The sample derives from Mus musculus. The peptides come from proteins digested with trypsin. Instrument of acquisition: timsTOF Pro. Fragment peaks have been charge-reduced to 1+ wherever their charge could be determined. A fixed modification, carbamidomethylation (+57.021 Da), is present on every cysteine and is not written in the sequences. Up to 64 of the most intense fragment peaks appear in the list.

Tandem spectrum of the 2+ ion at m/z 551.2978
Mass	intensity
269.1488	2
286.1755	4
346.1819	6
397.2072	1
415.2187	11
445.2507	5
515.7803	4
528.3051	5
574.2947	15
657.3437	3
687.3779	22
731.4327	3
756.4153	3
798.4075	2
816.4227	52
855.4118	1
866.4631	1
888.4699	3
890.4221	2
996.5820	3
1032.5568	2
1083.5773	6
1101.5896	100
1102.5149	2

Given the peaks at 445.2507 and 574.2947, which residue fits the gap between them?
For a gap of 129.0440, the match is glutamate (E), with residue mass 129.0426.

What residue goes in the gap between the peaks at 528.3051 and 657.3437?
Difference 129.0386, in line with glutamate (E) (residue mass 129.0426).

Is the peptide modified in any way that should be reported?
Yes. To report: hydroxyisobutyrylation on K2.

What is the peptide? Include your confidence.
AK(hib)EIEVGGGR
Match confidence: 90%

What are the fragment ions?
346.1819 (y4+); 445.2507 (y5+); 574.2947 (y6+); 687.3779 (y7+); 816.4227 (y8+); 515.7803 (y9++); 286.1755 (b2+); 415.2187 (b3+); 528.3051 (b4+); 657.3437 (b5+); 756.4153 (b6+); 798.4075 (y8-H2O+); 269.1488 (b2-NH3+); 397.2072 (b3-H2O+); 1101.5896 (precursor+)

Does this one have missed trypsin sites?
Zero missed sites.

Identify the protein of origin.
Small ribosomal subunit protein eS7 (Rps7, P62082), residues 48 to 57.